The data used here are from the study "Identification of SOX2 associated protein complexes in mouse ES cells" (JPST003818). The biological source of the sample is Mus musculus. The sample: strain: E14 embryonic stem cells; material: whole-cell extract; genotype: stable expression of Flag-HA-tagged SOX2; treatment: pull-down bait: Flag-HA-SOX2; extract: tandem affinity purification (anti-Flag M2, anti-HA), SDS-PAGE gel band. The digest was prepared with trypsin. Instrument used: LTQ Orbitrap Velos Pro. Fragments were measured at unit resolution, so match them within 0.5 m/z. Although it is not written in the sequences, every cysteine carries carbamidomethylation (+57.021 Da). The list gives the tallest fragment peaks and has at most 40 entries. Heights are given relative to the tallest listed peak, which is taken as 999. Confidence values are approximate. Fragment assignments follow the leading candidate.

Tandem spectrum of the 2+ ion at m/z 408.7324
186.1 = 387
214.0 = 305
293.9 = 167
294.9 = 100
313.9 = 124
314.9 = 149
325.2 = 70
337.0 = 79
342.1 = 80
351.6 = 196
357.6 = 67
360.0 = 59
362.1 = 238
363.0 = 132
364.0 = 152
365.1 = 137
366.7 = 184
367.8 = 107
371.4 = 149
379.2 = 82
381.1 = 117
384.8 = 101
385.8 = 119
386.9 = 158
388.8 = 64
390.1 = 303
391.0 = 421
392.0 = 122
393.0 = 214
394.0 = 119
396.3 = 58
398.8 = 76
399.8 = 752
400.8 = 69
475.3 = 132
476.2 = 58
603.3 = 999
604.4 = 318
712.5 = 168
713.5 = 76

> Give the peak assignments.
362.1 (y3 +NTK), 475.3 (y4 +L), 603.3 (y5 +Q), 214.0 (b2 +NV), 342.1 (b3 +Q), 325.2 (b3-NH3), 186.1 (a2), 399.8 (prec-H2O^2+), 476.2 (y4 isotope), 604.4 (y5 isotope)

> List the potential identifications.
{"NVQLNTK": "95%"}

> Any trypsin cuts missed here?
Zero.

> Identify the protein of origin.
Helicase-like transcription factor (Hltf, Q6PCN7), residues 415 to 421.

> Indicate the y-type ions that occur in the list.
y3, y4 and y5.

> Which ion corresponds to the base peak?
Identity of m/z 603.3: y5 - the last 5 residues (QLNTK), charge 1+.